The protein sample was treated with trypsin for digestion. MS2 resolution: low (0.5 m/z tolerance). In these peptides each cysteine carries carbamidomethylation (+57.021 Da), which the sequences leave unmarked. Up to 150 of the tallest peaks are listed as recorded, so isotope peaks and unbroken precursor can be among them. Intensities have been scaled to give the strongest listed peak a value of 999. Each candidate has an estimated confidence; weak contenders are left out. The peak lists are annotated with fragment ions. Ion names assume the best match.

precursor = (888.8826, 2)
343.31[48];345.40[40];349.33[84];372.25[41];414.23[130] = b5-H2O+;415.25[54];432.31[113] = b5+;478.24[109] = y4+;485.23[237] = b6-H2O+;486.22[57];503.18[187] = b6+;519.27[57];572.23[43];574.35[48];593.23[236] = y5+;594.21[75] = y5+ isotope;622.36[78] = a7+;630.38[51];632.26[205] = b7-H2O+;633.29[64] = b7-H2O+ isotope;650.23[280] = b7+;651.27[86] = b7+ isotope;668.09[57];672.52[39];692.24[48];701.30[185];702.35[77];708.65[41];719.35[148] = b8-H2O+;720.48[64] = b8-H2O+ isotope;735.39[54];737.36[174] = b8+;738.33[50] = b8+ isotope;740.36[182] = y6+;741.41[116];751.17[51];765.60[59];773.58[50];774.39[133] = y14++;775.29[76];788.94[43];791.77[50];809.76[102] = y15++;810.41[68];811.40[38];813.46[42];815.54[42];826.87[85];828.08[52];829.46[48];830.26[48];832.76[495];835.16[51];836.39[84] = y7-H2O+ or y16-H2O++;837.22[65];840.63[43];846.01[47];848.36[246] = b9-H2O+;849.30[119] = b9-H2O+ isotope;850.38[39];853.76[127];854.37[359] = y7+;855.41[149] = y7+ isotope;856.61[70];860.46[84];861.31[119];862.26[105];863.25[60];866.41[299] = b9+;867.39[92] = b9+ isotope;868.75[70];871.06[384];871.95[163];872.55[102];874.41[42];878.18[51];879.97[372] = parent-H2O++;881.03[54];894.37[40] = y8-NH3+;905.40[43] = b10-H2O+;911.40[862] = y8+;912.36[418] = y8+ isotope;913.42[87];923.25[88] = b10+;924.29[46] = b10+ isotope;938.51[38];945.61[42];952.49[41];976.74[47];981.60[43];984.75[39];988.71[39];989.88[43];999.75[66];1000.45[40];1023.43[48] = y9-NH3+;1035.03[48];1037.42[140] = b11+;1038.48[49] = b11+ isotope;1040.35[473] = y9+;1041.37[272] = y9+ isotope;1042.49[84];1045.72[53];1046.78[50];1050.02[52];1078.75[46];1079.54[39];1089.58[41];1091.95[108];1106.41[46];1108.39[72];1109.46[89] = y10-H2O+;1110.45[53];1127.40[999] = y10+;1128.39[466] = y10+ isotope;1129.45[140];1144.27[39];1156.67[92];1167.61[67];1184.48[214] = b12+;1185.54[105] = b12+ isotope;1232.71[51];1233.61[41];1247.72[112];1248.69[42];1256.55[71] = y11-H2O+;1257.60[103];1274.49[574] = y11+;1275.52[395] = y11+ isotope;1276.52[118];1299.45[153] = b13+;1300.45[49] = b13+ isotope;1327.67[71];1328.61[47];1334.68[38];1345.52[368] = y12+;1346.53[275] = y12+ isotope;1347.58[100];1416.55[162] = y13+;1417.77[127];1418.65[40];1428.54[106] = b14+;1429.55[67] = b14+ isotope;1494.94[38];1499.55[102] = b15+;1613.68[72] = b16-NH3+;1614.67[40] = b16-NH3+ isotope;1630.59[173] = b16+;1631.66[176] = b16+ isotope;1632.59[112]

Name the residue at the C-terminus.
K, that is, lysine.

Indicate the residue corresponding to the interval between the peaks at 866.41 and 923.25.
Spacing 56.84 -> glycine (G), residue mass 57.02.

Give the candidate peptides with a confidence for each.
SAAMAAFSEGNFDEAMK
Match confidence: confident, 99%
Could also be: none found

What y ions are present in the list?
y4, y5, y6, y7, y8, y9, y10, y11, y12, y13, y14 and y15.